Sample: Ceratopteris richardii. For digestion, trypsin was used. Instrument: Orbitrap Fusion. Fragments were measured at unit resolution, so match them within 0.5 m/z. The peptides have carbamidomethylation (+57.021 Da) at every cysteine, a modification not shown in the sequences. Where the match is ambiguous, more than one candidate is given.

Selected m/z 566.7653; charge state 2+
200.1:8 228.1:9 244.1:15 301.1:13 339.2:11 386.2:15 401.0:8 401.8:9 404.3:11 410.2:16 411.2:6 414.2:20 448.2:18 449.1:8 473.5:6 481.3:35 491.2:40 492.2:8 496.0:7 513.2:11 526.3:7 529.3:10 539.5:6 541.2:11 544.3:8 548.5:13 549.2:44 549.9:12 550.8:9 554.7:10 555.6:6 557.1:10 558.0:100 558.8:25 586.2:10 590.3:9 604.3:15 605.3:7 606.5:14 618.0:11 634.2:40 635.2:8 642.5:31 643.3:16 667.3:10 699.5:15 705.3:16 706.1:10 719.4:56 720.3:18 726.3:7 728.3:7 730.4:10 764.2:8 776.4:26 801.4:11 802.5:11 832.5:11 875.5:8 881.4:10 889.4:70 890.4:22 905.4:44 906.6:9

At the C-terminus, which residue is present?
R, arginine.

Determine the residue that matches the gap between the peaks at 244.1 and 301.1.
Difference 57.0, in line with glycine (G) (residue mass 57.0).

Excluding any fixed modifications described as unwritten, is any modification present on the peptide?
No, there is none to report.

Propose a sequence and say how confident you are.
DQGLDLSNDR
ID confidence: very high
Competing matches: none close

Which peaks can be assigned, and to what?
[(244.1, "b2"), (301.1, "b3"), (386.2, "a4 or y3-H2O"), (404.3, "y3"), (414.2, "b4"), (491.2, "y4"), (492.2, "y4 iso1"), (529.3, "b5"), (558.0, "p-H2O^2"), (604.3, "y5"), (605.3, "y5 iso1"), (642.5, "b6"), (643.3, "b6 iso1"), (719.4, "y6"), (720.3, "y6 iso1"), (832.5, "y7"), (889.4, "y8"), (890.4, "y8 iso1")]

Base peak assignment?
The ion at m/z 558.0 is p-H2O^2, corresponding to the whole peptide after loss of water.

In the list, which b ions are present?
b2, b3, b4, b5 and b6.